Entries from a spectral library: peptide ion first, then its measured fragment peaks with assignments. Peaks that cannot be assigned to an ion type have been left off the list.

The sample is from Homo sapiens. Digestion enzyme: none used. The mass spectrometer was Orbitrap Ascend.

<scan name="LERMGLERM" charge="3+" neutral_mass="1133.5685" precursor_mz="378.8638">
<mz_values>215.139 289.134 306.160 399.235 435.204 548.284 587.296 605.306 736.348 892.449 1003.481 1021.492</mz_values>
<intensity_values>2 2 2 3 8 3 10 9 4 30 12 100</intensity_values>
<ion>"a2+" "y2-NH3+" "y2+" "b3+" "y3+" "y4+" "b5+" "y5+" "y6+" "y7+" "y8-H2O+" "y8+"</ion>
</scan>
ID confidence: very strong

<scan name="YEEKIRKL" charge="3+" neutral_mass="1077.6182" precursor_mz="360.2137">
<mz_values>132.102 136.076 260.197 265.119 285.204 293.114 398.288 416.298 512.357 529.382 640.451 657.478 768.508 786.520 897.552 915.564</mz_values>
<intensity_values>6 100 2 9 3 2 6 20 2 24 8 24 19 14 90 15</intensity_values>
<ion>"y1+" "immonium Y" "y2+" "a2+" "RK internal" "b2+" "y3-H2O+" "y3+" "y4-NH3+" "y4+" "y5-NH3+" "y5+" "y6-H2O+" "y6+" "y7-H2O+" "y7+"</ion>
</scan>
ID confidence: very strong

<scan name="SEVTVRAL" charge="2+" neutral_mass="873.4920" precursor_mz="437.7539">
<mz_values>132.102 189.087 203.140 217.082 316.152 342.214 359.241 417.194 456.291 458.308 559.357 654.355 658.425 672.367 715.412 743.404</mz_values>
<intensity_values>16 48 5 36 4 3 6 9 3 17 86 6 100 8 7 17</intensity_values>
<ion>"y1+" "a2+" "y2+" "b2+" "b3+" "y3-NH3+" "y3+" "b4+" "VTVR internal" "y4+" "y5+" "b6-H2O+" "y6+" "b6+" "a7+" "b7+"</ion>
</scan>
ID confidence: very strong

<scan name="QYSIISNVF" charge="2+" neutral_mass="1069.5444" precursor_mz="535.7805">
<mz_values>120.081 136.076 166.086 173.129 184.074 201.124 202.083 264.135 265.155 275.104 292.130 301.152 315.168 361.153 379.162 414.235 474.235 475.222 492.246 577.334 587.319 588.310 605.332 674.353 692.364 788.394 806.406 887.458 888.452</mz_values>
<intensity_values>100 14 71 4 9 4 14 5 7 3 6 6 4 6 9 6 20 7 18 5 17 4 14 15 6 44 21 9 13</intensity_values>
<ion>"immonium F" "immonium Y" "y1+" "SI-CO internal" "SN-H2O internal" "SI internal" "SN internal" "a2+" "y2+" "b2-NH3+" "b2+" "SNV internal" "ISN internal" "b3-H2O+" "b3+" "ISNV internal" "b4-H2O+" "b4-NH3+" "b4+" "a5+" "b5-H2O+" "b5-NH3+" "b5+" "b6-H2O+" "b6+" "b7-H2O+" "b7+" "b8-H2O+" "b8-NH3+"</ion>
</scan>
ID confidence: very strong

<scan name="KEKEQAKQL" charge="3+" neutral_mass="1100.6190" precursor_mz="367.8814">
<mz_values>132.102 240.135 241.119 242.150 243.134 258.145 260.161 328.198 357.695 387.188 388.257 457.242 459.293 477.256 485.770 497.274 498.255 570.324 626.314 696.371 697.355 699.370 714.379 825.451 842.478 953.505 956.514 973.532</mz_values>
<intensity_values>43 100 23 38 36 34 11 16 14 18 18 13 12 32 11 9 12 9 15 27 58 14 79 92 54 41 29 22</intensity_values>
<ion>"y1+" "b2-H2O+" "b2-NH3+" "y2-H2O+" "y2-NH3+" "b2+" "y2+" "QAK internal" "b6++" "EKE internal" "y3+" "KEQA internal" "y4+" "b8-NH3++" "b8++" "b4-H2O+" "b4-NH3+" "y5-NH3+" "b5-NH3+" "b6-H2O+" "b6-NH3+" "y6-NH3+" "b6+" "b7-NH3+" "b7+" "b8-NH3+" "y8-NH3+" "y8+"</ion>
</scan>
ID confidence: very strong

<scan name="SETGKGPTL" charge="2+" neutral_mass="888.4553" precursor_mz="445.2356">
<mz_values>132.102 189.087 217.082 233.150 330.202 387.225 515.319 572.342 655.379 673.389 740.356</mz_values>
<intensity_values>11 55 30 5 6 6 5 22 8 100 5</intensity_values>
<ion>"y1+" "a2+" "b2+" "y2+" "y3+" "y4+" "y5+" "y6+" "y7-H2O+" "y7+" "b8-H2O+"</ion>
</scan>
ID confidence: very strong